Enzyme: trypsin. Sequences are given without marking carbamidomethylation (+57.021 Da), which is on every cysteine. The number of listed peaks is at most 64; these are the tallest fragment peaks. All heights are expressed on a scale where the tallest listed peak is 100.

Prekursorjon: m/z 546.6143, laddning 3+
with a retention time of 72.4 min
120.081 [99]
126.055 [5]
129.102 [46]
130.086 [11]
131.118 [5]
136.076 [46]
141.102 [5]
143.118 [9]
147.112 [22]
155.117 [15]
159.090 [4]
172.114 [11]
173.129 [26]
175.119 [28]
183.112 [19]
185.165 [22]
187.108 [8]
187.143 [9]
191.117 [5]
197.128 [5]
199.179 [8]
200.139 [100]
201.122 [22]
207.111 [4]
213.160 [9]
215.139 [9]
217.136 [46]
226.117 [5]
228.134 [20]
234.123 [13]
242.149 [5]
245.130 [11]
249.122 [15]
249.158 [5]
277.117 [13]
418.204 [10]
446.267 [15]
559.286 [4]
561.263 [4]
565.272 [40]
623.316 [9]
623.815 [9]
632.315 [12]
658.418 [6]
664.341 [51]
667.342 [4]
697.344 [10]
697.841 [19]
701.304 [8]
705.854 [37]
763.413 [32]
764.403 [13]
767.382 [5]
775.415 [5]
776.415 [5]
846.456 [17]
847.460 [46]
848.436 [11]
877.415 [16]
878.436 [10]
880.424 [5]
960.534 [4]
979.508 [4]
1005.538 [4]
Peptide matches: {"NLFEENKVVFNER": "very strong"}
Error: +0.1 ppm
Neutral mass: 1636.821 Da
Order not shown by the fragments: N1-L2, N6-K7, N11-E12
Fragment matches: 120.081 -> imm. F, 175.119 -> y1, 200.139 -> a2, 228.134 -> b2, 249.122 -> int(FE-28), 277.117 -> int(FE), 418.204 -> y3, 559.286 -> y9-17^2, 565.272 -> y4, 623.316 -> y10-18^2, 623.815 -> y10-18^2 isotope, 632.315 -> y10^2, 664.341 -> y5, 697.344 -> y11-17^2, 705.854 -> y11^2, 763.413 -> y6, 1005.538 -> y8